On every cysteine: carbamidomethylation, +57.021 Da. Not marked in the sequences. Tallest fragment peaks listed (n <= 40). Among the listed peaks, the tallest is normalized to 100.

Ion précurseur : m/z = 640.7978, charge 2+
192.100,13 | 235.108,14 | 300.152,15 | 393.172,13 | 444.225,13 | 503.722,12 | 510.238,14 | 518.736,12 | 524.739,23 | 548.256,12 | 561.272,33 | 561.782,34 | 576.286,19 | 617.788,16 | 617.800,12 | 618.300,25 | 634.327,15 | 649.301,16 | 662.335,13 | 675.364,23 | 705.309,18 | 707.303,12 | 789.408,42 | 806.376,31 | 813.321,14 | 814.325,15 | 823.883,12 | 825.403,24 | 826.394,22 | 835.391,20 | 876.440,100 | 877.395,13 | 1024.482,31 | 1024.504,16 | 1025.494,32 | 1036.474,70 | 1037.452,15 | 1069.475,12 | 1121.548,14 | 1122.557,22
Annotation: y7 = 675.364 | y8 = 789.408 | y9 = 876.440 | y10 = 1036.474 | y10 2+ = 518.736
Top hit: MLCSNAEGASLK [good, 90%]
Error: -7.0 ppm
Share of listed intensity explained: 28%
Backbone bonds with an ion: 4 of 11
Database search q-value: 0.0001
Precursor neutral mass: 1279.581 Da
Order taken from the database: M1-L2, A6-K12

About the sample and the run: organism=Homo sapiens. Sample details: material: esophagogastric junction tissue. The protease used was trypsin. Recorded on autoflex.